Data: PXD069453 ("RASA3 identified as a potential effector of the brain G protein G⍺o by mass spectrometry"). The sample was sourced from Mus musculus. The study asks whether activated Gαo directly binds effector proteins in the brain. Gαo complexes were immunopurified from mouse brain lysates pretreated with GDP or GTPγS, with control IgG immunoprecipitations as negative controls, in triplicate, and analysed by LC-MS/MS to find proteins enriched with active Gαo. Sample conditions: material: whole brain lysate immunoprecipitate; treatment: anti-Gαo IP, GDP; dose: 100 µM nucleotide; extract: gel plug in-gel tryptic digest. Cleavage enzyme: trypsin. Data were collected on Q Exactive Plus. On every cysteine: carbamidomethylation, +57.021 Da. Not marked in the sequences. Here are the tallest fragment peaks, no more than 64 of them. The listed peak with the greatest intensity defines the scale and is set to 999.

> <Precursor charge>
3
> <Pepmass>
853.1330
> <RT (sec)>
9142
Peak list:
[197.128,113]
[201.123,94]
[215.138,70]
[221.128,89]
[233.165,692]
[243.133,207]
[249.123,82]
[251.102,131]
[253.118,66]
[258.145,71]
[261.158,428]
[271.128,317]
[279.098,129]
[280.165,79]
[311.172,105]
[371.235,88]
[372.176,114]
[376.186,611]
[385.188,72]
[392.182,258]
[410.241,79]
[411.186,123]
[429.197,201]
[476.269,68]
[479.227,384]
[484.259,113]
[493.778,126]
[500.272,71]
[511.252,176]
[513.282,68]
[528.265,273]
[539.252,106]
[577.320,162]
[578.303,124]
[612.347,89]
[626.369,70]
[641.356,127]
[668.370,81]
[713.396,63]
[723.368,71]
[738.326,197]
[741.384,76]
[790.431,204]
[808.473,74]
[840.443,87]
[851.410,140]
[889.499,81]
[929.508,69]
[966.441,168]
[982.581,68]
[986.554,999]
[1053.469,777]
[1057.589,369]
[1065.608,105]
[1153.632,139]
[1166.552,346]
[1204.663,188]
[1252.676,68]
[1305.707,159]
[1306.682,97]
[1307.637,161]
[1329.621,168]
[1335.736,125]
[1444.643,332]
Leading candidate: [Acetyl]-VETGVLKPGMVVTFAPVNVTTEVK
Certainty: 0.85
Not ruled out: another sequence or form, 0.15
Modified residues: acetylation on the N-terminus
Chemical formula: C116H193N27O35S
Calculated mass: 2556.3873 Da
Error: -4.0 ppm
Share of listed intensity explained: 40%
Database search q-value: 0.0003
Protein: Elongation factor 1-alpha 1 (Eef1a1, P10126)
Interpreted peaks: 243.133 = a2, 253.118 = b2-H2O, 258.145 = TGV internal, 271.128 = b2, 311.172 = PVN internal, 372.176 = b3, 385.188 = PGMV internal, 410.241 = PVNV internal, 411.186 = b4-H2O, 429.197 = b4, 476.269 = y4, 484.259 = PGMVV internal, 493.778 = y9^2+, 500.272 = a5, 528.265 = b5, 577.320 = y5, 641.356 = b6, 668.370 = b13-H2O^2+, 790.431 = y7, 889.499 = y8, 986.554 = y9, 1057.589 = y10, 1153.632 = b11, 1204.663 = y11, 1305.707 = y12, 1335.736 = b13-H2O